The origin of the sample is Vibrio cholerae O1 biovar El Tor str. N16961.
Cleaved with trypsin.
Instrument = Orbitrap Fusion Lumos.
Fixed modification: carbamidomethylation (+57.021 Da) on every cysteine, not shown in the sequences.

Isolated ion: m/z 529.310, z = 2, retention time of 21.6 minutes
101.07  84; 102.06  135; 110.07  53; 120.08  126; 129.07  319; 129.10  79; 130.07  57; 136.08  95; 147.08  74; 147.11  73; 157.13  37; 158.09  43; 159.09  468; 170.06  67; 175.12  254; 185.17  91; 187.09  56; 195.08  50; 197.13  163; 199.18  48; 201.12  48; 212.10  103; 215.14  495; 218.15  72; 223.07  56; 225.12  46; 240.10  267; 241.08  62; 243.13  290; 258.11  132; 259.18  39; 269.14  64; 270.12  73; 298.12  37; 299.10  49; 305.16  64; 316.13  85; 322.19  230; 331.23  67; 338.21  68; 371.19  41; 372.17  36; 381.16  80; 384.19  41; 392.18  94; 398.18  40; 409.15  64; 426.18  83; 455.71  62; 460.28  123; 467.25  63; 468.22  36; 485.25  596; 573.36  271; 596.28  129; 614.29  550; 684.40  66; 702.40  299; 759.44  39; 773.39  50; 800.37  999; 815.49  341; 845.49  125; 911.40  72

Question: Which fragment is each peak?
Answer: {"a1": 102.06, "y1-H2O": 129.10, "y1": 147.11, "y2-NH3": 201.12, "a2": 215.14, "y2": 218.15, "b2-H2O": 225.12, "b2": 243.13, "y3": 331.23, "b3-H2O": 338.21, "internal EIE": 372.17, "y4": 460.28, "b4-H2O": 467.25, "y5": 573.36, "y6-H2O": 684.40, "y6": 702.40, "y7": 815.49}

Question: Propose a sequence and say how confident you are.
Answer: EILEIELAK 99%

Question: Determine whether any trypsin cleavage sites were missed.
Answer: No missed sites.

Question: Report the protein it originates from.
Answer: GTP pyrophosphokinase (VC_2451, H9L4Q9), residues 507 to 515.

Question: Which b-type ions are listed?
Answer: b2.